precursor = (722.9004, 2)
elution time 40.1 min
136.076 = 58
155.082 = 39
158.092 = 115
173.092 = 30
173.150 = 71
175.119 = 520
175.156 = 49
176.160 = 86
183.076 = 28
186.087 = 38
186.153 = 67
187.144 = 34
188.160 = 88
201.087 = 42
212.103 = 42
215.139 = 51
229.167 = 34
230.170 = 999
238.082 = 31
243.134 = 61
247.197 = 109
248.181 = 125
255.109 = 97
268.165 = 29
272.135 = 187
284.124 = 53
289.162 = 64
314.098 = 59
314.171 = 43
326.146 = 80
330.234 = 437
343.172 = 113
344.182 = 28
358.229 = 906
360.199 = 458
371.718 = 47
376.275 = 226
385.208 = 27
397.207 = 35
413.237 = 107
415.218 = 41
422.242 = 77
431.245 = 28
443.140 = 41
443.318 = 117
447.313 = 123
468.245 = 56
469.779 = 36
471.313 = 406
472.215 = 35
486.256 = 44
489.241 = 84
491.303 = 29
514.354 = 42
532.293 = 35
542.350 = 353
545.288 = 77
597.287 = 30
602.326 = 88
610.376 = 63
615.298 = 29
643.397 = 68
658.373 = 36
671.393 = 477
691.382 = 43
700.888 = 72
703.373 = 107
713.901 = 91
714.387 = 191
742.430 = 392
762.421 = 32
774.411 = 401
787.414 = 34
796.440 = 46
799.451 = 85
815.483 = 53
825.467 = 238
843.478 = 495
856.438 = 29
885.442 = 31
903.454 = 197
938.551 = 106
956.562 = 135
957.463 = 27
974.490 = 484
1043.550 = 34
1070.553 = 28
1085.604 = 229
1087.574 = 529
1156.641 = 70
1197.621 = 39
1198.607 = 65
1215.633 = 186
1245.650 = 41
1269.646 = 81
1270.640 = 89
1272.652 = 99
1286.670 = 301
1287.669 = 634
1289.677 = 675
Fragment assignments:
m/z 175.119: y(1)
m/z 289.162: y(2)
m/z 360.199: y(3)
m/z 489.241: y(4)
m/z 602.326: y(5)
m/z 703.373: y(6)
m/z 774.411: y(7)
m/z 903.454: y(8)
m/z 974.490: y(9)
m/z 1087.574: y(10)
m/z 358.229: b(1)
m/z 471.313: b(2)
m/z 542.350: b(3)
m/z 671.393: b(4)
m/z 742.430: b(5)
m/z 843.478: b(6)
m/z 956.562: b(7)
m/z 1085.604: b(8)
m/z 1156.641: b(9)
m/z 158.092: y(1)-NH3
m/z 272.135: y(2)-NH3
m/z 343.172: y(3)-NH3
m/z 472.215: y(4)-NH3
m/z 885.442: y(8)-H2O
m/z 957.463: y(9)-NH3
m/z 1070.553: y(10)-NH3
m/z 825.467: b(6)-H2O
m/z 938.551: b(7)-H2O
m/z 330.234: a(1)
m/z 443.318: a(2)
m/z 514.354: a(3)
m/z 643.397: a(4)
m/z 815.483: a(6)
m/z 713.901: p-H2O²⁺
m/z 714.387: p-NH3²⁺
m/z 155.082: int. AT-H2O
m/z 173.092: int. AT
m/z 183.076: int. AE-H2O
m/z 186.087: int. AN
m/z 187.144: int. TL-CO
m/z 201.087: int. AE
m/z 215.139: int. TL
m/z 243.134: int. LE
m/z 314.171: int. LAE
m/z 344.182: int. TLE
m/z 385.208: int. LAEA
m/z 415.218: int. EATL
m/z 230.170: whole tag
Proposed sequence: [TMT6plex]-QLAEATLEANR
Confidence in the match: high
Lower-ranked matches: none close
Modifications: a TMT 6/10/11-plex tag on the N-terminus; Molecular formula: C58[13C]4H106N17[15N]O21; Monoisotopic mass: 1443.7884 Da; Error: -1.5 ppm; Explained intensity: 67%; Backbone bonds with an ion: 10 of 10; Measured neutral mass: 1443.786 Da

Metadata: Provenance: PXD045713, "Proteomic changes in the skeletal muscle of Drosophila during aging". The sample comes from Drosophila melanogaster. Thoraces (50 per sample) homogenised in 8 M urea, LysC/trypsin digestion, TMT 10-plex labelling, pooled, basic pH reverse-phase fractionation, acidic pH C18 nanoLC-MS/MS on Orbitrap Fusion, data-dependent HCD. The digest was prepared with trypsin. The instrument in this experiment was Orbitrap Fusion; ions were fragmented by HCD.